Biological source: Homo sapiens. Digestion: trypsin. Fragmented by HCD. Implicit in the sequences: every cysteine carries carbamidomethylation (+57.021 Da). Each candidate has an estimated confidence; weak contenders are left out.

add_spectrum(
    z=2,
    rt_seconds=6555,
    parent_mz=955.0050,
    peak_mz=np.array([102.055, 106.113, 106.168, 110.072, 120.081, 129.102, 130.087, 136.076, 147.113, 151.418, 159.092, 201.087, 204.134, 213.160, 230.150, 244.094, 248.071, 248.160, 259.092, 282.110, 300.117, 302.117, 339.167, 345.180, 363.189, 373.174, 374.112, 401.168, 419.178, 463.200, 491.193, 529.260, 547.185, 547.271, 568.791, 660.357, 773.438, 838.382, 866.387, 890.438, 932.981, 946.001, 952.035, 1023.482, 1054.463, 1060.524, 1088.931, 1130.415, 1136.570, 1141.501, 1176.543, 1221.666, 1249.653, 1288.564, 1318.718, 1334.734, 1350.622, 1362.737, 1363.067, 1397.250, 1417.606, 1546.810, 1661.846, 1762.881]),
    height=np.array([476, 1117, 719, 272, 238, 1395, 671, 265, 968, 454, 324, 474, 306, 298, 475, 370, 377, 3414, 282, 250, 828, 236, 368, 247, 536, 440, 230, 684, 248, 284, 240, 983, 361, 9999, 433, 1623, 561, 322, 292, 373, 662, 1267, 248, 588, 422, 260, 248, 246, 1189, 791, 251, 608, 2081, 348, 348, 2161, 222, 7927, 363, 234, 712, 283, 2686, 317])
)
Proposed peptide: TRTFNTSTGGLLLPSDTK
P(correct): 90%
Modified residues: none
Chemical formula: C82H137N23O29
Precursor mass error: +0.1 ppm
Cleavages seen: 7 of 17
Precursor neutral mass: 1907.995 Da
Labelled peaks:
  147.113 y(1) +K
  248.160 y(2) +T
  363.189 y(3) +D
  547.271 y(5) +PS
  660.357 y(6) +L
  773.438 y(7) +L
  1023.482 b(10)
  1136.570 b(11) +L
  568.791 b(11)^2
  1249.653 b(12) +L
  1362.737 b(13) +L
  1546.810 b(15) +PS
  1661.846 b(16) +D
  1762.881 b(17) +T
  129.102 y(1)-18
  130.087 y(1)-17
  230.150 y(2)-18
  345.180 y(3)-18
  529.260 y(5)-18
  1221.666 a(12)
  1334.734 a(13)
  946.001 prec-18^2
  282.110 internal PSD-18
  300.117 internal PSD
  401.168 internal PSDT
  120.081 immonium F